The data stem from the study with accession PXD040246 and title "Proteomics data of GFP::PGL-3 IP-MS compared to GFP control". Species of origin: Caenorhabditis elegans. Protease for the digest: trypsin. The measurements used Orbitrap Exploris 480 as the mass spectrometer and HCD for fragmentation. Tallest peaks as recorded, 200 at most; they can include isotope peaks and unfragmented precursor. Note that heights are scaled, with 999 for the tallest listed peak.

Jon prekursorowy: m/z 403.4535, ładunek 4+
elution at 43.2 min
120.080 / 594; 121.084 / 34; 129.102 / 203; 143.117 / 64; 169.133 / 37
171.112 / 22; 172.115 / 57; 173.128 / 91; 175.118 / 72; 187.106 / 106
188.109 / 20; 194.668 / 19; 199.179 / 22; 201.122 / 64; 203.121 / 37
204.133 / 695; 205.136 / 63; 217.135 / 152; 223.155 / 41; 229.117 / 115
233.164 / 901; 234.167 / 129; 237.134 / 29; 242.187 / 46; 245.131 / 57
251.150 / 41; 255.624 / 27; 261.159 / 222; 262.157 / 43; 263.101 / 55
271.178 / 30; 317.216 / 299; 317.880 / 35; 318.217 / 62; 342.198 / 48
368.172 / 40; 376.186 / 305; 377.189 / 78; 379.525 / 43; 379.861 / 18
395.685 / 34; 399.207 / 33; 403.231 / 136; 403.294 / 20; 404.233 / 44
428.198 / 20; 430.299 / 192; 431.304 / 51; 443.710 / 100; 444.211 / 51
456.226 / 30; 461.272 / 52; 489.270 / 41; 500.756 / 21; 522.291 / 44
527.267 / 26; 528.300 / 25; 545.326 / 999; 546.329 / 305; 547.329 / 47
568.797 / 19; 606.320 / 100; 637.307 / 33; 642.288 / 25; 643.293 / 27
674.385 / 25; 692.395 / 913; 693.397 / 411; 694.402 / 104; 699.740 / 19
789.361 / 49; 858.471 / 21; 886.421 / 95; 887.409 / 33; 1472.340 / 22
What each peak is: 175.118 y1 | 399.207 y3 | 527.267 y4 | 642.288 y5 | 789.361 y6 | 443.710 y7 2+ | 379.525 y9 3+ | 456.226 y11 3+ | 245.131 b2 | 255.624 y4-NH3 2+ | 217.135 a2 | 120.080 F immonium | 121.084 F immonium isotope | 379.861 y9 3+ isotope | 444.211 y7 2+ isotope
Plausible peptides:
* MIMVHLPFDQHSR	confident
Modified residues: none
Molecular formula: C71H111N21O18S2
Calculated mass: 1609.7857 Da
Precursor error: -0.5 ppm
Share of listed intensity explained: 14%
Backbone bonds with an ion: 8 of 12
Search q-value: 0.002
Protein: Raf homolog serine/threonine-protein kinase (lin-45, Q07292)